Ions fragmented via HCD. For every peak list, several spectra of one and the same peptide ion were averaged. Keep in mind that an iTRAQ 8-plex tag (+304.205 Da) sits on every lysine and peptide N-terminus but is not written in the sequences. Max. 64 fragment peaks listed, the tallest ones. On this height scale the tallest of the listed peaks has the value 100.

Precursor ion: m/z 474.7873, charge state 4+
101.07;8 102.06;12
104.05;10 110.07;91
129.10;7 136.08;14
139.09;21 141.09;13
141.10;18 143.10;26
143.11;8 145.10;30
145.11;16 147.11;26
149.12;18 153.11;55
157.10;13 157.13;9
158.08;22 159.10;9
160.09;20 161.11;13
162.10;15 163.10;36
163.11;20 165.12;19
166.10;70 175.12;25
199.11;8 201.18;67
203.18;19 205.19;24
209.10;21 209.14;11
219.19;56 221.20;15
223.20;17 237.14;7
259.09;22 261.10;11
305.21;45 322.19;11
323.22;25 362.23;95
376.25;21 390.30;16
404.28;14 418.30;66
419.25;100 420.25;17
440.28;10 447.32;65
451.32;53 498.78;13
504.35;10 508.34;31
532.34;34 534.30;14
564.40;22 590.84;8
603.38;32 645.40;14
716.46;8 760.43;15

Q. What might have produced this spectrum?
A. NIAIIAHVDHGK, probability 0.99

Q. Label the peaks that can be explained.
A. 110.07 immonium H | 305.21 whole tag | 322.19 int(IAH) | 419.25 b1 | 420.25 b1 iso1 | 451.32 y1 | 498.78 y6++ | 504.35 a2 | 508.34 y2 | 532.34 b2 | 534.30 y7++ | 590.84 y8++ | 603.38 b3 | 645.40 y3 | 716.46 b4 | 760.43 y4

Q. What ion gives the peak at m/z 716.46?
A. m/z 716.46 = b4; the first 4 residues (NIAI), charge 1+.

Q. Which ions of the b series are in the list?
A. b1, b2, b3 and b4.

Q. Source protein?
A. Large ribosomal subunit assembly factor BipA (bipA, P0DTT0), residues 7 to 18.